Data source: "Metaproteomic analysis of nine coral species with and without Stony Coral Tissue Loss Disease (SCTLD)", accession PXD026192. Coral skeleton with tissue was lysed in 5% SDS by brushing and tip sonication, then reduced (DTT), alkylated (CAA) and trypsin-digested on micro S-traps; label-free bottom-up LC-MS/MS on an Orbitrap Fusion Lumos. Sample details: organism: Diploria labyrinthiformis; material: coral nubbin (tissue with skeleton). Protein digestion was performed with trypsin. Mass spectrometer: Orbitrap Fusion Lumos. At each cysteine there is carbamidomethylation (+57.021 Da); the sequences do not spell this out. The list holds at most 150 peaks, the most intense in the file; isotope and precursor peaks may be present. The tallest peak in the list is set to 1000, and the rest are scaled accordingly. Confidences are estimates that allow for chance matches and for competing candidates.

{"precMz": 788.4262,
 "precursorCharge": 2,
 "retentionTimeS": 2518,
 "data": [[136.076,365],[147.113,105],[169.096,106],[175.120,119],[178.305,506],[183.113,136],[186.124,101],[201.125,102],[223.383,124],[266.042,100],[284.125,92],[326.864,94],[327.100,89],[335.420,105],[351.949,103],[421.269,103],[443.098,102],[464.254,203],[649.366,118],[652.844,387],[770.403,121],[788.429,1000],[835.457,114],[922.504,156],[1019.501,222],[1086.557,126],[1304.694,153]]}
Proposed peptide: VTAPEGVSSVGKPYGK
P(correct): 90%
Mods: none; Monoisotopic mass: 1574.8304 Da; Precursor error: +4.7 ppm; Explained intensity: 62%; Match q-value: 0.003
Annotated peaks: 136.076 -> imm(Y), 147.113 -> y1, 169.096 -> internal-AP, 183.113 -> b2-H2O, 186.124 -> y2-H2O, 201.125 -> b2, 284.125 -> internal-PEG, 464.254 -> y4, 649.366 -> y6, 652.844 -> y13++, 788.429 -> parent++, 835.457 -> y8, 922.504 -> y9, 1304.694 -> y13